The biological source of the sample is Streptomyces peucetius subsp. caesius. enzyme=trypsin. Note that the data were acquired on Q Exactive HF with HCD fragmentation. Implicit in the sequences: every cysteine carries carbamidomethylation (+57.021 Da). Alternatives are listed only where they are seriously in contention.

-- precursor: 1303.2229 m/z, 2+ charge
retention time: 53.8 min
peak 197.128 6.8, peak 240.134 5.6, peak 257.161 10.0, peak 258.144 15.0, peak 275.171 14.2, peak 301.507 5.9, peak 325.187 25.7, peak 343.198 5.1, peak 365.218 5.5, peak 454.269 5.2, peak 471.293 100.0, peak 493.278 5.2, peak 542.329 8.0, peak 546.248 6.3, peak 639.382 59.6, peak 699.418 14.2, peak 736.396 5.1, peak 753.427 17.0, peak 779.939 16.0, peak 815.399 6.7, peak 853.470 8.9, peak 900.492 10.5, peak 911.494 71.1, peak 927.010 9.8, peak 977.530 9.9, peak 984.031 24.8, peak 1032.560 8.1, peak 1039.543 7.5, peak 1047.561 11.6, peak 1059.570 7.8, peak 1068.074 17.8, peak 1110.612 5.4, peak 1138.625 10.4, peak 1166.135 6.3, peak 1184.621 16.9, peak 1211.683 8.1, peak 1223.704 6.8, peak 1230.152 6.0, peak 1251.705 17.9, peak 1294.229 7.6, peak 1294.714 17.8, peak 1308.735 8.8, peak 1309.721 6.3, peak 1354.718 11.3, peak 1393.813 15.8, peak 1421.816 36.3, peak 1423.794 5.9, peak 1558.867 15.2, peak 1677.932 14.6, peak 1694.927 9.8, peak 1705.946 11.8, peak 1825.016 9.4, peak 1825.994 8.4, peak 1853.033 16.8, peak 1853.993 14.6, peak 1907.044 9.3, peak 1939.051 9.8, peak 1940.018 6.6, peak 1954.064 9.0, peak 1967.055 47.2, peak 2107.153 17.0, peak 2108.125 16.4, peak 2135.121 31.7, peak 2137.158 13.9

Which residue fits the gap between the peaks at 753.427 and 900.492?
With a residue mass of 147.068, phenylalanine (F) matches the gap of 147.065.

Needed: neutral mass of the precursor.
2604.431 Da, where the mass equals 2 times (m/z − 1.00728).

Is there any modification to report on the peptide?
No modification to report.

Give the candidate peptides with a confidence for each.
LAVATSRPDQVIGIHFFNPAPVQK
Probability: 99%

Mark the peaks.
275.171 is y2 | 471.293 is y4 | 542.329 is y5 | 639.382 is y6 | 753.427 is y7 | 900.492 is y8 | 1047.561 is y9 | 1184.621 is y10 | 1354.718 is y12 | 1694.927 is y15 | 1907.044 is y17 | 699.418 is b7 | 911.494 is b9 | 1039.543 is b10 | 1138.625 is b11 | 1251.705 is b12 | 1308.735 is b13 | 1421.816 is b14 | 1558.867 is b15 | 779.939 is b15++ | 1705.946 is b16 | 853.470 is b16++ | 1853.033 is b17 | 927.010 is b17++ | 1967.055 is b18 | 984.031 is b18++ | 1032.560 is b19++ | 2135.121 is b20 | 1068.074 is b20++ | 1166.135 is b22++ | 1230.152 is b23++ | 257.161 is y2-H2O | 258.144 is y2-NH3 | 454.269 is y4-NH3 | 736.396 is y7-NH3 | 1677.932 is y15-NH3 | 1059.570 is b20-NH3++ | 1223.704 is a12 | 1393.813 is a14 | 1825.016 is a17 | 1939.051 is a18 | 2107.153 is a20 | 1294.229 is precursor-H2O++ | 1294.714 is precursor-NH3++ | 197.128 is int(PV) | 325.187 is int(PVQ) | 343.198 is int(AVAT) | 365.218 is int(PAPV) | 493.278 is int(PAPVQ) | 546.248 is int(HFFN)

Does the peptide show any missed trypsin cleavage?
No site was missed.

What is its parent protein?
3-hydroxybutyryl-CoA dehydrogenase (OGH68_06625, A0ABY6I5A2), residues 128 to 151.